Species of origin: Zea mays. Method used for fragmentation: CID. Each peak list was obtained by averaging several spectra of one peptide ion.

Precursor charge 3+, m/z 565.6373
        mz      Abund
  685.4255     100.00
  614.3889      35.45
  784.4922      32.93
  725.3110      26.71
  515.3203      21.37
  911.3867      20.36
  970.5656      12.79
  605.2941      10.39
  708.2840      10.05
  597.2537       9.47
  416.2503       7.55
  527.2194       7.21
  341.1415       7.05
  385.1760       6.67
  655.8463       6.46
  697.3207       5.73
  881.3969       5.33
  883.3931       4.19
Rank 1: AQANPDQWVAVVQLR
Estimated probability: 0.99
Other contenders: none
Molecular formula: C75H119N23O22
Residues whose order the peaks leave open: A1-N4, P5-D6, V12-R15
Fragment matches:
515.3203,y4
614.3889,y5
685.4255,y6
784.4922,y7
970.5656,y8
385.1760,b4
597.2537,b6
725.3110,b7
911.3867,b8
708.2840,b7-NH3
697.3207,a7
883.3931,a8
341.1415,internal PDQ
527.2194,internal PDQW